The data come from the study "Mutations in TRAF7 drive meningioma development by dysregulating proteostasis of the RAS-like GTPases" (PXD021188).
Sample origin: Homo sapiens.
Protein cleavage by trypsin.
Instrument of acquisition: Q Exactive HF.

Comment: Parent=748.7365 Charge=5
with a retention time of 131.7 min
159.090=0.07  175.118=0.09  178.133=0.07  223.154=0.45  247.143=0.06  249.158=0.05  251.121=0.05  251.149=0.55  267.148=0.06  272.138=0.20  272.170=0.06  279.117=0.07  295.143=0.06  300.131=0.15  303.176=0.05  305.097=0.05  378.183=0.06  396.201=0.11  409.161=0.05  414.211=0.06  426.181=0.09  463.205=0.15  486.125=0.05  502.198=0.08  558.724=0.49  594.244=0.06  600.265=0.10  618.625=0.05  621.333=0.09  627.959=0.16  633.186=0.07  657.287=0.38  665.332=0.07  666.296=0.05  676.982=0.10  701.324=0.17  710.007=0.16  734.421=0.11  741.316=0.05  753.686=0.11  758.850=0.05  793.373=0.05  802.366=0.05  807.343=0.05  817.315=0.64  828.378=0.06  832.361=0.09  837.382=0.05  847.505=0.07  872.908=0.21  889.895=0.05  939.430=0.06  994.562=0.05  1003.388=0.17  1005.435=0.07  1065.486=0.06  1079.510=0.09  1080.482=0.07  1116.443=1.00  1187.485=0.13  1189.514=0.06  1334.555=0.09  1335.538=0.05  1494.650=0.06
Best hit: HLYTADMFTHGIQSAAHFVMFFAP(ox)WC(cam)GHC(cam)QR
How sure: good, 85%
Not ruled out: HLYTADMFTHGIQSAAHFVMFFAPW(ox)C(cam)GHC(cam)QR (speculative, 15%)
Positional isomers that this scan does not fully resolve.
PTMs: oxidation on P24, carbamidomethylation on C26 and carbamidomethylation on C29 | Monoisotopic mass: 3738.6530 Da | Matched intensity: 81% | Bonds covered: 21 of 30 | Protein: Thioredoxin domain-containing protein 5 (TXNDC5, Q8NBS9) | Position in protein: 64-94 | Measured neutral mass: 3738.646 Da | Stretches of unproven order: H1-L2, T4-D6, F8-T9, H10-A15
Explained peaks, taking the likeliest candidate: Imm-W 159.090, y1+ 175.118, a2+ 223.154, internal-FV 247.143, internal-MF-CO 251.121, b2+ 251.149, internal-FF-CO 267.148, internal-P(ox)W-CO 272.138, internal-MF 279.117, internal-FF 295.143, internal-P(ox)W 300.131, y2+ 303.176, internal-FVM 378.183, b3-H2O+ 396.201, y6++ 409.161, b3+ 414.211, internal-MFF 426.181, y3+ 463.205, y7++ 502.198, y8++ 558.724, y9++ 594.244, y4+ 600.265, b17+++ 627.959, y5+ 657.287, b18+++ 676.982, b6+ 701.324, b19+++ 710.007, y11++ 741.316, b20+++ 753.686, y6+ 817.315, b15-H2O++ 828.378, b7+ 832.361, b15++ 837.382, b16++ 872.908, y7+ 1003.388, b9+ 1080.482, y8+ 1116.443, y9+ 1187.485, y10+ 1334.555